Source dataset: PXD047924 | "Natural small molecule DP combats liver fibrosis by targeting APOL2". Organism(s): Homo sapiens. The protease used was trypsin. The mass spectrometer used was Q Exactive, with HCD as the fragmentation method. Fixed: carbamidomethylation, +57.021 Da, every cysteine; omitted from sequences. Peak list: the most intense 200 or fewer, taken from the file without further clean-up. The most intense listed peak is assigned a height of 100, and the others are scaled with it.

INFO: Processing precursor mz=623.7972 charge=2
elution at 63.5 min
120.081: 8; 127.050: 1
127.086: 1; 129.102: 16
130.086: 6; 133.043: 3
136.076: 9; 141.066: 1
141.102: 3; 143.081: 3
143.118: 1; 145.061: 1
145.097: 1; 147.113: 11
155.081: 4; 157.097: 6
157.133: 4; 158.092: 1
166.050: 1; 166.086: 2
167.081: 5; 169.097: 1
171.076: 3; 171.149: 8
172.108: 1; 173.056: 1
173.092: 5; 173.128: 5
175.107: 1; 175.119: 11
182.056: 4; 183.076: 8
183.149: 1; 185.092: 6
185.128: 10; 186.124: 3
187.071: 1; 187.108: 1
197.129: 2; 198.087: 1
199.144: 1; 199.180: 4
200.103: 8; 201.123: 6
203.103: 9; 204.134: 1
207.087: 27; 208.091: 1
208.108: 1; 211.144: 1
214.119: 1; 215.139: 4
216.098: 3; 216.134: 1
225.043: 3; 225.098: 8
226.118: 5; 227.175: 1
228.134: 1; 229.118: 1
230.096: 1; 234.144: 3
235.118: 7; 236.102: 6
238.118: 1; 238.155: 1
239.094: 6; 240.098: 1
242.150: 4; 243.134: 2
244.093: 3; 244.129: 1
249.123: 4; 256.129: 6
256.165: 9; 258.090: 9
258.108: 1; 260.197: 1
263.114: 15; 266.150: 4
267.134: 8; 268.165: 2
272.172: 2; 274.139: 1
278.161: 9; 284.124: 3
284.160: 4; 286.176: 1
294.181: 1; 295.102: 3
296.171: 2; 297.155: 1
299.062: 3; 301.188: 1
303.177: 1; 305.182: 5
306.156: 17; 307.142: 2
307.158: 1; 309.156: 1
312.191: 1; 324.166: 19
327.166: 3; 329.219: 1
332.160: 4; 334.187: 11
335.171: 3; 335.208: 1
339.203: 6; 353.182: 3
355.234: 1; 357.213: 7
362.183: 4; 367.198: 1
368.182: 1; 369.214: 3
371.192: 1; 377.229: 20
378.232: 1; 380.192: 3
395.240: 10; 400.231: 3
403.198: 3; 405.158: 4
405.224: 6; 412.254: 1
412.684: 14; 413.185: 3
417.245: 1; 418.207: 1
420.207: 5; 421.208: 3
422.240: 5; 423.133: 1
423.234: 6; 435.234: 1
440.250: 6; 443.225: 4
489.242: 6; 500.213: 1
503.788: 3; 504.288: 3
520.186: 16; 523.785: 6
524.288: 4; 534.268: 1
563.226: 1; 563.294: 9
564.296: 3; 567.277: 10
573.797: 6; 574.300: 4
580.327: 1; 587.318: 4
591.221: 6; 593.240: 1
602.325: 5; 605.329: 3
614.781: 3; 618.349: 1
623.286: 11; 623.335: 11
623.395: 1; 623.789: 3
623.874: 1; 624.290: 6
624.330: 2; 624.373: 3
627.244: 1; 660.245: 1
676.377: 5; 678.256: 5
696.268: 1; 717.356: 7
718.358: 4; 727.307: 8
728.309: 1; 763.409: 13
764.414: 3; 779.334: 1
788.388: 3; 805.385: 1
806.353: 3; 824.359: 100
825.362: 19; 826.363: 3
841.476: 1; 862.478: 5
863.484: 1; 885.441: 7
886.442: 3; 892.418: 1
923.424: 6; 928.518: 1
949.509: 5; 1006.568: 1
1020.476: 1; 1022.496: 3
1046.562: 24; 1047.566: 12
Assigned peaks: 147.113 -> y1 +K, 234.144 -> y2 +S, 305.182 -> y3 +A, 420.207 -> y4 +D, 567.277 -> y5 +F, 727.307 -> y6 +C, 824.359 -> y7 +P, 412.684 -> y7^2, 923.424 -> y8 +V, 1022.496 -> y9 +V, 225.098 -> b2 +AH[Oxidation], 324.166 -> b3 +V, 423.234 -> b4 +V, 129.102 -> y1-H2O, 130.086 -> y1-NH3, 216.134 -> y2-H2O, 806.353 -> y7-H2O, 207.087 -> b2-H2O, 306.156 -> b3-H2O, 405.224 -> b4-H2O, 296.171 -> a3, 395.240 -> a4, 405.158 -> internal-PCF, 423.133 -> internal-CFD, 520.186 -> internal-PCFD, 591.221 -> internal-PCFDA, 678.256 -> internal-PCFDAS, 120.081 -> imm(F), 133.043 -> imm(C(cam)), 208.091 -> b2-H2O isotope, 307.158 -> b3-H2O isotope, 413.185 -> y7^2 isotope, 421.208 -> y4 isotope, 728.309 -> y6 isotope, 825.362 -> y7 isotope, 826.363 -> y7 2nd isotope
Leading candidate: AH[Oxidation]VVPCFDASK [75%]
Observed mass: 1245.580 Da